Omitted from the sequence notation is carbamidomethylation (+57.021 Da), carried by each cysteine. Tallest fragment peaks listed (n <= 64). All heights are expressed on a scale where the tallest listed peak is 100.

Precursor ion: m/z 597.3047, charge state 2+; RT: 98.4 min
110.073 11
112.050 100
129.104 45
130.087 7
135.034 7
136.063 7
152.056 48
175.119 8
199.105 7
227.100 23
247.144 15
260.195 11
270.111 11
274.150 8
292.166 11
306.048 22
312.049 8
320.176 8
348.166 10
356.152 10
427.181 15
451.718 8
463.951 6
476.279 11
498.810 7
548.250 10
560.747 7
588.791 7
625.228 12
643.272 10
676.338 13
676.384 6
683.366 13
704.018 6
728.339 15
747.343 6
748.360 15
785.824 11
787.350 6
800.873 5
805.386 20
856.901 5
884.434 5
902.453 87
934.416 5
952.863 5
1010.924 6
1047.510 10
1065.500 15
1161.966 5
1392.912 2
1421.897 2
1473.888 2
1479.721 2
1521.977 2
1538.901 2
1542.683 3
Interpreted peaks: 130.087 [y1-NH3] | 260.195 [y2] | 274.150 [b2-H2O] | 292.166 [b2] | 427.181 [int(PEEA)] | 476.279 [y4] | 588.791 [precursor-NH3²⁺] | 676.338 [y6] | 787.350 [b7-H2O] | 805.386 [b7] | 884.434 [y8-H2O] | 902.453 [y8] | 934.416 [b8] | 1047.510 [b9] | 1065.500 [y9]
Candidate: KYPEEASELK
Estimated confidence: 99%
Monoisotopic mass: 1192.5976 Da; Precursor error: -2.3 ppm; Matched intensity: 31%; Precursor neutral mass: 1192.595 Da; Order not fixed by the main ion series: P3-E4, E5-A6

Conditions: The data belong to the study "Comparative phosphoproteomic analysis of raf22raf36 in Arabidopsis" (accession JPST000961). The sample derives from Arabidopsis thaliana. Proteolysis: trypsin. Run on TripleTOF 5600.